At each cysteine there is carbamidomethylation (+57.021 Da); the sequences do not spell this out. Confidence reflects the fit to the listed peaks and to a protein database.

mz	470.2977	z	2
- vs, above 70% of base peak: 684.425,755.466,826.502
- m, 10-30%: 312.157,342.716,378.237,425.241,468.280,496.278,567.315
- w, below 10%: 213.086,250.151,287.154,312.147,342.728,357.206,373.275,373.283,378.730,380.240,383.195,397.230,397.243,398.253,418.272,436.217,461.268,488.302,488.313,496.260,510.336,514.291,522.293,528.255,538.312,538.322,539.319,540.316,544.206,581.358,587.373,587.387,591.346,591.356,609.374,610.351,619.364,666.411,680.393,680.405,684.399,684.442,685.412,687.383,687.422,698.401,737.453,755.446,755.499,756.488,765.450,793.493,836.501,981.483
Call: IAAPVDIIK (99%)
Modified residues: none
Elemental formula: C44H78N10O12
Theoretical neutral mass: 938.5801 Da
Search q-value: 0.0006
Species: Candidatus Lokiarchaeum
Annotation:
m/z 312.157: PVD internal
m/z 342.716: y6 2+
m/z 373.283: y3
m/z 378.237: y7 2+
m/z 383.195: APVD internal
m/z 425.241: PVDI internal
m/z 488.302: y4
m/z 538.322: PVDII internal
m/z 539.319: a6
m/z 567.315: b6
m/z 587.373: y5
m/z 666.411: y6-H2O
m/z 680.393: b7
m/z 684.425: y6
m/z 737.453: y7-H2O
m/z 755.466: y7
m/z 793.493: b8
m/z 826.502: y8

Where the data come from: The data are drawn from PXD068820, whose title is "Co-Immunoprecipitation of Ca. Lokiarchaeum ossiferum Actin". Taxonomy: Candidatus Lokiarchaeum ossiferum. The sample: material: formaldehyde-crosslinked cell lysate; treatment: anti-Lokiactin antibody pull-down; extract: immunoprecipitation, on-bead digest. The peptides come from proteins digested with trypsin. The mass spectrometer used for acquisition was timsTOF HT.